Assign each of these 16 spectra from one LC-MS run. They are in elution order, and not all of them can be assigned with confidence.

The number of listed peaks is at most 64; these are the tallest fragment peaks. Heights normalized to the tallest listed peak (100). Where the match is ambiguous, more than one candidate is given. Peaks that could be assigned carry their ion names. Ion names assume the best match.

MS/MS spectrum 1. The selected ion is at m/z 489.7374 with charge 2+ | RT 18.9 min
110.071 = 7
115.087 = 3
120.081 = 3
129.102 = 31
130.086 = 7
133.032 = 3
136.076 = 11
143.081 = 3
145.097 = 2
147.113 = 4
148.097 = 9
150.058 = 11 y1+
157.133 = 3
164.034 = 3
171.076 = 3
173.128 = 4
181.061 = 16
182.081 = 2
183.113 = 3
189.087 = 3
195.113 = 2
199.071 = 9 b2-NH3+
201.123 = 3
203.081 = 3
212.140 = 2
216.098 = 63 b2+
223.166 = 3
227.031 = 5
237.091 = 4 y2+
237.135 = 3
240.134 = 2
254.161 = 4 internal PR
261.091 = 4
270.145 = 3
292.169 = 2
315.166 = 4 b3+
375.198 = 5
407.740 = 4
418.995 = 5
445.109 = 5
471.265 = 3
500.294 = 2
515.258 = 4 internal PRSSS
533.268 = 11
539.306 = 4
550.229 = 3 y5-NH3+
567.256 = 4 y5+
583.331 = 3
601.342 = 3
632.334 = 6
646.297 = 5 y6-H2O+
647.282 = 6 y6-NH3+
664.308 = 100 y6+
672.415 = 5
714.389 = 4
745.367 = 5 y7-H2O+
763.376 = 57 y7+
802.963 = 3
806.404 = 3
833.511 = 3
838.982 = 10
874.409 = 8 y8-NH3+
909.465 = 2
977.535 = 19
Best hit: SQVPRSSSM 99%

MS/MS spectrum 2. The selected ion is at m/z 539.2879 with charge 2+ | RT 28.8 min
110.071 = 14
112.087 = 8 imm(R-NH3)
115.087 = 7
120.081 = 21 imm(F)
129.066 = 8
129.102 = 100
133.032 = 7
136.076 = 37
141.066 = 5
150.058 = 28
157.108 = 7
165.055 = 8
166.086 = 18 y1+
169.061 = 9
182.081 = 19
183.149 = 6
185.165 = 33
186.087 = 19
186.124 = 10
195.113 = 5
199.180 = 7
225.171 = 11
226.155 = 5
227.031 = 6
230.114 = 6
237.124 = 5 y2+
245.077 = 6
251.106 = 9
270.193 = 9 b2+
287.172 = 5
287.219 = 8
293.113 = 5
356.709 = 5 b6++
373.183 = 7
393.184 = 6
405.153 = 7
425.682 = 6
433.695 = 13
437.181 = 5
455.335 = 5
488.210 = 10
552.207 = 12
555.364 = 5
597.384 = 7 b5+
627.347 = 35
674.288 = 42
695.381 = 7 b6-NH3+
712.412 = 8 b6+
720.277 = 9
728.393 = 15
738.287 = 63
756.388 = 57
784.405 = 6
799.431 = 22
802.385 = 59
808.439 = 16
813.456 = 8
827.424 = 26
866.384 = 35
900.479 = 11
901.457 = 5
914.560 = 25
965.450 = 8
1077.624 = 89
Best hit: RIKAQDEAF 90%

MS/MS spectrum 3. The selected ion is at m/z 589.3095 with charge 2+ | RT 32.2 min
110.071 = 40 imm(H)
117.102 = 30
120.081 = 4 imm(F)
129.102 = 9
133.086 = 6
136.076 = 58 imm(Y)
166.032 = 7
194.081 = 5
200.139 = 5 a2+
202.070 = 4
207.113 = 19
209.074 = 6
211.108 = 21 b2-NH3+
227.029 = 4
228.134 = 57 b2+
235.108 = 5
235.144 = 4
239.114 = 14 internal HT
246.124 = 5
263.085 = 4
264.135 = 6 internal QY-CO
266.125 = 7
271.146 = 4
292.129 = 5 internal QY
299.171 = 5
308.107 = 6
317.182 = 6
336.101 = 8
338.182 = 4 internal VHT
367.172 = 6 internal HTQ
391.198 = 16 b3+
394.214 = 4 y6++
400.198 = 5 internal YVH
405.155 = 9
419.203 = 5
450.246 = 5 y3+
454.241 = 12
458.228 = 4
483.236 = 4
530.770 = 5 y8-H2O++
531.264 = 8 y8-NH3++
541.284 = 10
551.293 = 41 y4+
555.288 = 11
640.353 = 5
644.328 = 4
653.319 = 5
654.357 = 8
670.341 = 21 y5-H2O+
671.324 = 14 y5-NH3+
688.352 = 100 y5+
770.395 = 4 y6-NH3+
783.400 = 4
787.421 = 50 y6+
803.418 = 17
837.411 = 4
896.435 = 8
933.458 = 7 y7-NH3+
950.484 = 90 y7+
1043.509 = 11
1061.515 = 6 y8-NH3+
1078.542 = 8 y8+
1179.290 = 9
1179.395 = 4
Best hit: VQYVHTQRF 99%

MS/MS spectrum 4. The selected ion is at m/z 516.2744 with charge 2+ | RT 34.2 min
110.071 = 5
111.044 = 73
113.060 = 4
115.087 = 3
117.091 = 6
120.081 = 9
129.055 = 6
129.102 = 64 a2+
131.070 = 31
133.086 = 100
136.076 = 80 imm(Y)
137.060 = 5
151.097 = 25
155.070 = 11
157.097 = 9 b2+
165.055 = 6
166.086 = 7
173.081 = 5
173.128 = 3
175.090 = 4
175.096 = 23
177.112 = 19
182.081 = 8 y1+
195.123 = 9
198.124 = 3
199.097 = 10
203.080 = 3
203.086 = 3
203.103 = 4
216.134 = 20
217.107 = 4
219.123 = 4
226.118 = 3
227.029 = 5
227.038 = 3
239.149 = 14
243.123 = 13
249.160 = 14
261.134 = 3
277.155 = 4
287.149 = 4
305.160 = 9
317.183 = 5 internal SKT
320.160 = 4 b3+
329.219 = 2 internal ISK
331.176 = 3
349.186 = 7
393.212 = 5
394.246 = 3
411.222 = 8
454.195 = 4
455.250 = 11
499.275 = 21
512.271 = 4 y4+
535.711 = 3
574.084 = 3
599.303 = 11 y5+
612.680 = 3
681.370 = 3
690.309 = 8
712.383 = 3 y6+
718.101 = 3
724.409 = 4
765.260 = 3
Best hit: GVYISKTTY 98%

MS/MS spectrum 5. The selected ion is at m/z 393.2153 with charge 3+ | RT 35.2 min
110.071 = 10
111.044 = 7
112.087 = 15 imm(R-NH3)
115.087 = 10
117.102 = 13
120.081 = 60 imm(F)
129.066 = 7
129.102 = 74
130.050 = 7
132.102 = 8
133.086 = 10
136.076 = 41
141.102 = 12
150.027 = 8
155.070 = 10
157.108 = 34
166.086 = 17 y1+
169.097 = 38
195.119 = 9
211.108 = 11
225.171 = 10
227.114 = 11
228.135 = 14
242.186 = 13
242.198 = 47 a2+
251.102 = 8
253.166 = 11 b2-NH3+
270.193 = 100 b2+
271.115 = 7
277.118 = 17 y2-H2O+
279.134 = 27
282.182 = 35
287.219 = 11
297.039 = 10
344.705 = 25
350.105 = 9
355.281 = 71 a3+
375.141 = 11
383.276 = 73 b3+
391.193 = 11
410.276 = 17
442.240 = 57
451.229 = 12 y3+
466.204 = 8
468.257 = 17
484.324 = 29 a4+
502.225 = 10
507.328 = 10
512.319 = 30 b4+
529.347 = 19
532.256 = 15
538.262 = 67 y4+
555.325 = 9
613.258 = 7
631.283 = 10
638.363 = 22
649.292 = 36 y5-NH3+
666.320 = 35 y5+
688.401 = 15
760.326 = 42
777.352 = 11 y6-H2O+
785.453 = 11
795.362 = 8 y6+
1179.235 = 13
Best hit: RLIEQSREF 99%

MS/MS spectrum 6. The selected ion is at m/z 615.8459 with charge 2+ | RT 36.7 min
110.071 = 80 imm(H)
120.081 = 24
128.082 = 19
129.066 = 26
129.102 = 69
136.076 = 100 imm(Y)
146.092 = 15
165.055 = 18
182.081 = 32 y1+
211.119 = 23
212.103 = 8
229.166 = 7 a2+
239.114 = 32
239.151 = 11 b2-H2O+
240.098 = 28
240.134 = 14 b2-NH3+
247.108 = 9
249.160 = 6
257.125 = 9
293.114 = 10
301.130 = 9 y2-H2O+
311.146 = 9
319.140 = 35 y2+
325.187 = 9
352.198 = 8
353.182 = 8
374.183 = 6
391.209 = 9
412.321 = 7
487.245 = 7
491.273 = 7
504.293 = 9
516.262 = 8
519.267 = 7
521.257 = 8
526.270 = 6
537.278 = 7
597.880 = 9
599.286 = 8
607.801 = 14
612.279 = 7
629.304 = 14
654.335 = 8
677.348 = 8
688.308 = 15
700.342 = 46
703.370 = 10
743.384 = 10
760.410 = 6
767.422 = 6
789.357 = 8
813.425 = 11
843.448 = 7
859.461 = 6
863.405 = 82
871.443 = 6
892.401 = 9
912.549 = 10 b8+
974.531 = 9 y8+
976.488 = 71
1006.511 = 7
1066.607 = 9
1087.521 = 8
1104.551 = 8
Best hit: KQKDIVSIHY 90%
Looks chimeric with: QQIYARQYY/2 at m/z 616.81, with 257.125 b2+, 629.304 y4+, 700.342 y5+, 760.410 b6+, 863.405 y6+, 976.488 y7+, 1104.551 y8+

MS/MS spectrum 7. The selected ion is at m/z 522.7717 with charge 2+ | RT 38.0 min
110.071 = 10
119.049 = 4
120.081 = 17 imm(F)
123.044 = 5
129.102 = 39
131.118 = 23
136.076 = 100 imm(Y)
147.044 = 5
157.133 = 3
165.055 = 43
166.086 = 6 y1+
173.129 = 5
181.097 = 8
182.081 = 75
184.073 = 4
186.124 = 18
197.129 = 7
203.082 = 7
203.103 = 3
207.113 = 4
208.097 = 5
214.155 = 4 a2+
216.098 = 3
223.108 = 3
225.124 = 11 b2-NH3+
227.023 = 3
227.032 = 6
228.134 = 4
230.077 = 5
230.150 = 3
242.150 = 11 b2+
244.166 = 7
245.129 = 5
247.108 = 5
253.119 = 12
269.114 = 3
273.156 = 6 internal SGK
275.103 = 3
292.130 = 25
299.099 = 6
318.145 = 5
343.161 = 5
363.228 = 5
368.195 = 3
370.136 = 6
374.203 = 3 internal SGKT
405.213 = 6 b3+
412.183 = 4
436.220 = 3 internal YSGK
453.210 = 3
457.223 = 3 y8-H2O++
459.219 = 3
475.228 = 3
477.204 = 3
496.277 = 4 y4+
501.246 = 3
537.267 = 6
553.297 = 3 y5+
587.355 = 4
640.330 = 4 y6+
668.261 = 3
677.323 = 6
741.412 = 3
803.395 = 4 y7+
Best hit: LQYSGKTTF 99%

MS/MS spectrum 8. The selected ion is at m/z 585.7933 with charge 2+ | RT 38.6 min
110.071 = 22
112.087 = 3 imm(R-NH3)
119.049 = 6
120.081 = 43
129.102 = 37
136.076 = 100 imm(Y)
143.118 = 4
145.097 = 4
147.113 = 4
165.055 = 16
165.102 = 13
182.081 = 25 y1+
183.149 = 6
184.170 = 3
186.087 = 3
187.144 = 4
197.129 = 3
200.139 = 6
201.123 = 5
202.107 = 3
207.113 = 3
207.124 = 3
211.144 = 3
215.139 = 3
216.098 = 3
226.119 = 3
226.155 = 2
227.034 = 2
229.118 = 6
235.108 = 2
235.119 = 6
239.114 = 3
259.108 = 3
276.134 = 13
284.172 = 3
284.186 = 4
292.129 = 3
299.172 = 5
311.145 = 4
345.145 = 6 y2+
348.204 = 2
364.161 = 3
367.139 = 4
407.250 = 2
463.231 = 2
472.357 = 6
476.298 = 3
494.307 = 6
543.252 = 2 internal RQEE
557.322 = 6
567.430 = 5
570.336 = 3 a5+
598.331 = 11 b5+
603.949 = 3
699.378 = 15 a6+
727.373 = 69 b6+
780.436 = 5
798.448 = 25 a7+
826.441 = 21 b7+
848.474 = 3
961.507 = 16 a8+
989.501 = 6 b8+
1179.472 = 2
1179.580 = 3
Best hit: ALRQEEVYY 98%

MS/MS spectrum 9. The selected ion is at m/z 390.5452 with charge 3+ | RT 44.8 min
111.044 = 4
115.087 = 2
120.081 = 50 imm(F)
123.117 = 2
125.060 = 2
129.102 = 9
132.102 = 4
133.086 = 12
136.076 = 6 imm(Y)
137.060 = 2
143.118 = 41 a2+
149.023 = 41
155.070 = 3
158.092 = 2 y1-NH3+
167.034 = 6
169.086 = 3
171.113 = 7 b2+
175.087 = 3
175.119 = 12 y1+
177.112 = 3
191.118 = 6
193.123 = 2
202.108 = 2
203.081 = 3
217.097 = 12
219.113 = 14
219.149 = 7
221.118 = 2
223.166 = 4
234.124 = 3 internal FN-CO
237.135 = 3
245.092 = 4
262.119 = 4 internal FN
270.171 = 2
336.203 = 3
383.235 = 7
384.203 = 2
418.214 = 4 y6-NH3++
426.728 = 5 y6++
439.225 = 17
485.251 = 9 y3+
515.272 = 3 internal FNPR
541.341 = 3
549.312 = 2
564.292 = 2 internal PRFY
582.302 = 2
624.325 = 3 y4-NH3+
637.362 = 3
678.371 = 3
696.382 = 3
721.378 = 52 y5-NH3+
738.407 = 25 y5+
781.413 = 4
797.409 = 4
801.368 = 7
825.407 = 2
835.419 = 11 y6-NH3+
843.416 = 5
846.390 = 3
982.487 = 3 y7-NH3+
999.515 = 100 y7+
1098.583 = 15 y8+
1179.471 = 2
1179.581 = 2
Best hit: AVFNPRFYR 99%

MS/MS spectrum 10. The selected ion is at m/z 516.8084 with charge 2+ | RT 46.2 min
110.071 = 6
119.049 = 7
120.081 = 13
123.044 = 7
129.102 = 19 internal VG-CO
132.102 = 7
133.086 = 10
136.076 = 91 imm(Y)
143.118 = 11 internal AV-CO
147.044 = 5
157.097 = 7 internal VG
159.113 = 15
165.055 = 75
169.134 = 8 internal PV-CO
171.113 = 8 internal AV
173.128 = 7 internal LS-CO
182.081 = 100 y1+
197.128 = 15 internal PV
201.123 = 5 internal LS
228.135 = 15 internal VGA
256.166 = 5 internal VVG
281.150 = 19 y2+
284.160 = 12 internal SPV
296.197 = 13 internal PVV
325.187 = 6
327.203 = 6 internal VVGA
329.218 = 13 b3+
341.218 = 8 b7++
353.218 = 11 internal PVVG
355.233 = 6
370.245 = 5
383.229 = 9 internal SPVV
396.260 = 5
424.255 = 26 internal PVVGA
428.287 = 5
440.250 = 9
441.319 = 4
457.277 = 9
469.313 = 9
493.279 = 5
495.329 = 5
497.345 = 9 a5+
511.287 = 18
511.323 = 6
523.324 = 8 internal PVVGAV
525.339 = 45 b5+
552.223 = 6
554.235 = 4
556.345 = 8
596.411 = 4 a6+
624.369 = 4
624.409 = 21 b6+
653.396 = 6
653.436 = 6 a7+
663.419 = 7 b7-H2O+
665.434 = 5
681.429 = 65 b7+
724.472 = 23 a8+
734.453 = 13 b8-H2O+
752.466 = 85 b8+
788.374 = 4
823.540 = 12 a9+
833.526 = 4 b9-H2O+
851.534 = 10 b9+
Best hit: KLSPVVGAVY 99%

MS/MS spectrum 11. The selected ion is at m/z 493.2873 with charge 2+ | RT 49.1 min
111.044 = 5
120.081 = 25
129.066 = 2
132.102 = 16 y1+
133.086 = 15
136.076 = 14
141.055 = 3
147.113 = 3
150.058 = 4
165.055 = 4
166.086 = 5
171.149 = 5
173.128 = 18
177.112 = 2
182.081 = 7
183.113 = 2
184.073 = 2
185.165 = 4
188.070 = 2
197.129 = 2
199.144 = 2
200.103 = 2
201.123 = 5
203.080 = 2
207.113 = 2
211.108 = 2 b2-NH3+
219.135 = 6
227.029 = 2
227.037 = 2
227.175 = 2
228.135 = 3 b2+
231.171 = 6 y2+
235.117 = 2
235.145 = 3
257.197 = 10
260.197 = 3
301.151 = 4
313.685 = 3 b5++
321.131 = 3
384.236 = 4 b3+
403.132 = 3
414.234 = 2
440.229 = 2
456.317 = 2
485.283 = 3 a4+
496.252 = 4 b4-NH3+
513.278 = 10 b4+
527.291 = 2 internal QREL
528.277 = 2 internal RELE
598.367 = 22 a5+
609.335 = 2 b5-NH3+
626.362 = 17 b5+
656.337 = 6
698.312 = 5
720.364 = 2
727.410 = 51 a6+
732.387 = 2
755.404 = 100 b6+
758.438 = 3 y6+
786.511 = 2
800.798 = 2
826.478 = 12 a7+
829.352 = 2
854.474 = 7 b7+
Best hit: VQRELEVL 99%

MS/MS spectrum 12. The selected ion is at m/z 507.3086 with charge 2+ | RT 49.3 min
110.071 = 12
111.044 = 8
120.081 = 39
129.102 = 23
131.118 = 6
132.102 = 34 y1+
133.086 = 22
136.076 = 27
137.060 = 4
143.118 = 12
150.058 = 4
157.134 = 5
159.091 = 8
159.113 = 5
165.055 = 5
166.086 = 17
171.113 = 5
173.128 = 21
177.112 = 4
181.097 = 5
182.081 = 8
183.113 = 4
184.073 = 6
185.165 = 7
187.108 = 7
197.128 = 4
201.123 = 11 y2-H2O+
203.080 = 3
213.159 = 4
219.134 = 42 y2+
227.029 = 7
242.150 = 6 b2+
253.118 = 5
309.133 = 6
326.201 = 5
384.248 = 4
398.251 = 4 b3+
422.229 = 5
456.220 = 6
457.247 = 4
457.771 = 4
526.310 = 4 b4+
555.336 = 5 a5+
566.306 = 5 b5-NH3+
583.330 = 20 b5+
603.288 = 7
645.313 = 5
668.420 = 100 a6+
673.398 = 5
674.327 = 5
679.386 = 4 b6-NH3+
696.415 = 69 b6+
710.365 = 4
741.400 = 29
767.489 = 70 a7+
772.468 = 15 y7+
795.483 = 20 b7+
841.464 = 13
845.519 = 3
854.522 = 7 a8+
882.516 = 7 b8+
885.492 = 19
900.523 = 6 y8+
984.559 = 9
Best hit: LQRQGLVSL 99%

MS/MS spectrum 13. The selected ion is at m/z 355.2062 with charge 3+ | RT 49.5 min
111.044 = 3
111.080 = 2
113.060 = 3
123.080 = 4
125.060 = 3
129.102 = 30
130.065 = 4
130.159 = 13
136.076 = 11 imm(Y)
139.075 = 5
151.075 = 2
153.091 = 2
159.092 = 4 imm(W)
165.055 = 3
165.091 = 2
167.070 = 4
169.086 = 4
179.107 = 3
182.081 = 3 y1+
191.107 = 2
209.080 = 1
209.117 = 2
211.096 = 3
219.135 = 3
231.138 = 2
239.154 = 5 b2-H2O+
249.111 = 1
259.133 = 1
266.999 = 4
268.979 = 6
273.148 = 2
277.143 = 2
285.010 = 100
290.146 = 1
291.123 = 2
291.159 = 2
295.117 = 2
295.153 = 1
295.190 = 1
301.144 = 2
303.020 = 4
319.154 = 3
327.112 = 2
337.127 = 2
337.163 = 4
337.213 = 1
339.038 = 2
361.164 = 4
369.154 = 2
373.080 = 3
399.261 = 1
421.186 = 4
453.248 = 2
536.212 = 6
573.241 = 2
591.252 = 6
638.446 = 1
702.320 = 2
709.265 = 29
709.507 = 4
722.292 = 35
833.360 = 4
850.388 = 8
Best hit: KQRIIWGY 60%

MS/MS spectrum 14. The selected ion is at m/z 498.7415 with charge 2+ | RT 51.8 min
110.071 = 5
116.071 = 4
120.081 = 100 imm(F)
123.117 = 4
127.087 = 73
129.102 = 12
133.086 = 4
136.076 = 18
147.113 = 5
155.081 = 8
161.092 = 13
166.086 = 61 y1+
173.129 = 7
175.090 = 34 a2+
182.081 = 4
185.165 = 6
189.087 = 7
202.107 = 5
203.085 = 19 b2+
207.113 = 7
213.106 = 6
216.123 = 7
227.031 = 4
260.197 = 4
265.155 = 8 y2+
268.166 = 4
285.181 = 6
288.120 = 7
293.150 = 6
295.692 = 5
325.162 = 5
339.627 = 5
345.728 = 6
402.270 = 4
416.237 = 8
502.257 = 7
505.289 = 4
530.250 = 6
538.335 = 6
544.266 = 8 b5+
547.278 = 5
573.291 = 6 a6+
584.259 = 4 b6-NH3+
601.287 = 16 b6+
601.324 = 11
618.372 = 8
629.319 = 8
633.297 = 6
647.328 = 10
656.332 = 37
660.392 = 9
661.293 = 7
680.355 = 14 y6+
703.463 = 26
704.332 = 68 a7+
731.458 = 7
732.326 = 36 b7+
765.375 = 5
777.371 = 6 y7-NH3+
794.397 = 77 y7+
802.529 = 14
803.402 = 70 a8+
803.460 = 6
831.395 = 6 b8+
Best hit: AMNARGMVF 99%

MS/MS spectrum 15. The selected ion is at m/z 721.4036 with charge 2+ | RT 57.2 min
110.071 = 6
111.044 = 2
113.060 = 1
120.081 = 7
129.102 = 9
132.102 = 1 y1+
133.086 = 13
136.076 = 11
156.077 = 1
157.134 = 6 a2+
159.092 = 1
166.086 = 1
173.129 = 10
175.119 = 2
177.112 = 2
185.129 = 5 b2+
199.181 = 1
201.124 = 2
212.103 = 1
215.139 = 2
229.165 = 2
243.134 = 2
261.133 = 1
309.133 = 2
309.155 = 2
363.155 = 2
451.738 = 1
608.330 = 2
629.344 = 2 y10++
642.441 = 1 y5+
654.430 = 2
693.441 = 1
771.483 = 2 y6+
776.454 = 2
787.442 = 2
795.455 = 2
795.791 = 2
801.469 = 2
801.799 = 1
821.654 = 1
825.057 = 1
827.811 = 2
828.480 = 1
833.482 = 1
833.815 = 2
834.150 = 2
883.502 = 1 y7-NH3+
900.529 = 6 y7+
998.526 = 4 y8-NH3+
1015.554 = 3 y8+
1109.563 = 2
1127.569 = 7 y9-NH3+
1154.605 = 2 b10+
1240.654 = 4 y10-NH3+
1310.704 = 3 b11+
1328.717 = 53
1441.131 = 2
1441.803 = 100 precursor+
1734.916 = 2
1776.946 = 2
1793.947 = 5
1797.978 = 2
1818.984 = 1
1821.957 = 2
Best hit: ALLEDEERVVRL 90%

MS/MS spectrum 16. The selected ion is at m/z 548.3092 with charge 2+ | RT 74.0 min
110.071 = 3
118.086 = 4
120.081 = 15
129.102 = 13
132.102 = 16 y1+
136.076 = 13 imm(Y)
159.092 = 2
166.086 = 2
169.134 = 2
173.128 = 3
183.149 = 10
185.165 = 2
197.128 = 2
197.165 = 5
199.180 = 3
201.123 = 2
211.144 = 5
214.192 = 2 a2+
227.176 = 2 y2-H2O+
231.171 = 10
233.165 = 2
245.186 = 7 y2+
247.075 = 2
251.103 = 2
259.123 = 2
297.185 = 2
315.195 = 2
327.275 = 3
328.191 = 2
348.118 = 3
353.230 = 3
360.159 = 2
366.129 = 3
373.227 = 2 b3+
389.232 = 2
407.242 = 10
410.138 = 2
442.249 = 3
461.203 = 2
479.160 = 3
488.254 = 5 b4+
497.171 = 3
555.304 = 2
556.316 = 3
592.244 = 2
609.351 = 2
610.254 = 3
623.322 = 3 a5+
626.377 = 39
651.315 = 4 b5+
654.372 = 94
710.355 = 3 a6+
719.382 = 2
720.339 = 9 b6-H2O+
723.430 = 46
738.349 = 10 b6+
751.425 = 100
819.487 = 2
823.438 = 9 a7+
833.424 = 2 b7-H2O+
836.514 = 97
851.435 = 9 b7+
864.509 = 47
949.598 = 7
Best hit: KIMDYSLLL 90%

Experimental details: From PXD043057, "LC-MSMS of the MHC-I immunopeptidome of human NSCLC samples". Taxonomy: Homo sapiens. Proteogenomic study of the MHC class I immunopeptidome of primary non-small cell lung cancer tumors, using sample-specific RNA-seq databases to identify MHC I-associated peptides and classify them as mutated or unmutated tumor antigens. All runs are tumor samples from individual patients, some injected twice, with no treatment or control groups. Recorded for this sample: material: lung tumor tissue; clinical group: non-small cell lung carcinoma; extract: MHC class I immunoprecipitation (W6/32), eluted peptides. The samples were not digested with a protease. Mass spectrometer: orbitrap.